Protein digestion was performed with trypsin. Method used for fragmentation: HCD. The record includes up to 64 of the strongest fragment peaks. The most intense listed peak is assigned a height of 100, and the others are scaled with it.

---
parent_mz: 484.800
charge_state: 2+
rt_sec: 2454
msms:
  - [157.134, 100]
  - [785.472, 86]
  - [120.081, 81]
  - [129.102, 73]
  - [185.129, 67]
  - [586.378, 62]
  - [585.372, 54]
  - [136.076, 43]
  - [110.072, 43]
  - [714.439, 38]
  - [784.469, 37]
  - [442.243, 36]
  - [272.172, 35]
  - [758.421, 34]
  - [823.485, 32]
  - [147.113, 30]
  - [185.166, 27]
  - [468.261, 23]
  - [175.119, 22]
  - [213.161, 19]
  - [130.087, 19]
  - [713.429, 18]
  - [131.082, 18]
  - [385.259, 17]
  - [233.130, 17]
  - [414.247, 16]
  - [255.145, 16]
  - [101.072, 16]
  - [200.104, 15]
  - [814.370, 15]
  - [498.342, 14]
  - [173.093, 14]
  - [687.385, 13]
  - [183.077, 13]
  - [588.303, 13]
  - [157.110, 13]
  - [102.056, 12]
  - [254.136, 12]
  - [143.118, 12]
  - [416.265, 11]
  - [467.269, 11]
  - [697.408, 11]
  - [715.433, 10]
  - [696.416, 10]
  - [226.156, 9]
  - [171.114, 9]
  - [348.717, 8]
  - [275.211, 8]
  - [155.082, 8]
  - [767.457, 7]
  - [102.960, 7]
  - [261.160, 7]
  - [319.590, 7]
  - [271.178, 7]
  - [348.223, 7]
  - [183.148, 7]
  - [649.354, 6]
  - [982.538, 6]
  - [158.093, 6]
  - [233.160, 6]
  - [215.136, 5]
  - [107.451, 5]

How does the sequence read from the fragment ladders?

Neutral mass 967.585 Da (precursor m/z 484.800, 2+).

y series (read from the C-terminus; start 19.018, water plus a proton):
y1 175.119: +156.101 = R
y2 272.172: +97.053 = P
y3 385.259: +113.087 = L/I
y4 498.342: +113.083 = L/I
y5 585.372: +87.030 = S
y6 713.429: +128.057 = Q
y7 784.469: +71.040 = A
Interval from the last y ion to the full peptide (MH+): 184.12 = possibly A + L/I

That gives (184.12 Da)AQSLLPR; these steps do not settle the rest. Mass does not tell L from I, so L stands for either.

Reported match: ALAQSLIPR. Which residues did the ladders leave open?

184.12 = AL (calculated 184.121)
The peptide's calculated mass is 967.581 Da.

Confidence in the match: 99%
Fragment assignments:
| m/z | ion |
|---|---|
| 157.134 | a2 |
| 185.129 | b2 |
| 585.372 | y5 |
| 784.469 | y7 |
| 272.172 | y2 |
| 175.119 | y1 |
| 713.429 | y6 |
| 385.259 | y3 |
| 255.145 | y2-NH3 |
| 101.072 | imm. Q |
| 498.342 | y4 |
| 157.110 | y1-H2O |
| 158.093 | y1-NH3 |